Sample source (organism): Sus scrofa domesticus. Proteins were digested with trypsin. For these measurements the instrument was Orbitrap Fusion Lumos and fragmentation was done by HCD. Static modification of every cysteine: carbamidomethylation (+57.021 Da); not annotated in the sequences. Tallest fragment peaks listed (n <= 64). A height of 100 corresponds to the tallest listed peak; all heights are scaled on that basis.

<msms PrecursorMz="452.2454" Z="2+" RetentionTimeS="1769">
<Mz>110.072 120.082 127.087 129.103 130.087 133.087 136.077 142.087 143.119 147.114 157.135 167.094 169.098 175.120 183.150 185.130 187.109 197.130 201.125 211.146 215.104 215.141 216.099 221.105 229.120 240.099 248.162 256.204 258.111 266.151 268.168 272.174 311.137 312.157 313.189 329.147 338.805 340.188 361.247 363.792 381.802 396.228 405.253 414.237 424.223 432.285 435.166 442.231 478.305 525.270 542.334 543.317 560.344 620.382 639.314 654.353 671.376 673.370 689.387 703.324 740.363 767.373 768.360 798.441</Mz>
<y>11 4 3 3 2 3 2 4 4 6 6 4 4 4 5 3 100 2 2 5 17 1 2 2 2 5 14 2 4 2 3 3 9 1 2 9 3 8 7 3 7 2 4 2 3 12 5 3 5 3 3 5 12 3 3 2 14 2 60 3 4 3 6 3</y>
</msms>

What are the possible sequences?
- DVEQALTK (prob. 0.99)

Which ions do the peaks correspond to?
147.114 (y1), 248.162 (y2), 361.247 (y3), 432.285 (y4), 560.344 (y5), 689.387 (y6), 215.104 (b2), 129.103 (y1-18), 130.087 (y1-17), 542.334 (y5-18), 543.317 (y5-17), 671.376 (y6-18), 187.109 (a2), 157.135 (internal-AL-28), 185.130 (internal-AL), 197.130 (internal-LT-18), 201.125 (internal-VE-28), 215.141 (internal-LT), 229.120 (internal-VE), 240.099 (internal-EQ-18), 258.111 (internal-EQ), 311.137 (internal-EQA-18), 313.189 (internal-QAL), 329.147 (internal-EQA), 414.237 (internal-QALT), 442.231 (internal-EQAL)

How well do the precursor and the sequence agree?
The m/z should be 452.2427 in theory, so the error is +5.9 ppm.

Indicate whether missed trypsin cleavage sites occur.
No, none.